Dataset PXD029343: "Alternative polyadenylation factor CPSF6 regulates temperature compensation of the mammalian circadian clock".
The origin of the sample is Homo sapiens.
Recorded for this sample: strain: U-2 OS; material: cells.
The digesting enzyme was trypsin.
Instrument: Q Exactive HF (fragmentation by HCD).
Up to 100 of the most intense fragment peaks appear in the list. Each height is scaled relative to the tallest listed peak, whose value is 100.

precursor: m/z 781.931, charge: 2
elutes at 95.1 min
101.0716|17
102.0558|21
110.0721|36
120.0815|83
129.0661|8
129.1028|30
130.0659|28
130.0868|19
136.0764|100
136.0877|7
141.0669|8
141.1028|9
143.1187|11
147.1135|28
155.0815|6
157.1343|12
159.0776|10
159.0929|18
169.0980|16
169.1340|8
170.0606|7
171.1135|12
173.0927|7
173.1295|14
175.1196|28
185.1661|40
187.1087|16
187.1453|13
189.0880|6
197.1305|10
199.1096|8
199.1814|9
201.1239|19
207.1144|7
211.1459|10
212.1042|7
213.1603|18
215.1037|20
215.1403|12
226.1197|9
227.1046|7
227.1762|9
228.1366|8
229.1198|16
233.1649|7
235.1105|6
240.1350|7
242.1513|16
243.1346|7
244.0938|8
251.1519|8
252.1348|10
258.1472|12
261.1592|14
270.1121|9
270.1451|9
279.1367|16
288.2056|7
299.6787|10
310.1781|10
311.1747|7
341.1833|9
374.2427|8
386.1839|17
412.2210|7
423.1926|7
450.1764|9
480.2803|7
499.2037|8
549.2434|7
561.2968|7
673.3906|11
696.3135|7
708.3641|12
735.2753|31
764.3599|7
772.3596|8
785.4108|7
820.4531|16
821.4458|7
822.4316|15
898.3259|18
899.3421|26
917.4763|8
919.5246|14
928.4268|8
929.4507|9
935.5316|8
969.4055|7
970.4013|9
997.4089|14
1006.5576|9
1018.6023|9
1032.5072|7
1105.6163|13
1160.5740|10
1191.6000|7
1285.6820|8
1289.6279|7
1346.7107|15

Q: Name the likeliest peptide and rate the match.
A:
1) ASEGLSVVFGLELNK - 99%

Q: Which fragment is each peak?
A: 102.0558: Imm-E, 120.0815: Imm-F, 129.1028: y1-H2O, 130.0868: y1-NH3, 141.0669: b2-H2O, 147.1135: y1, 159.0776: b2, 261.1592: y2, 270.1121: b3-H2O, 374.2427: y3, 673.3906: y6, 820.4531: y7, 919.5246: y8, 1018.6023: y9, 1105.6163: y10

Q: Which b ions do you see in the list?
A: b2.

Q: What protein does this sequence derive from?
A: Melanoma-associated antigen B2 (MAGEB2, O15479), residues 156 to 170.

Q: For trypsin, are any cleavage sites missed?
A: No.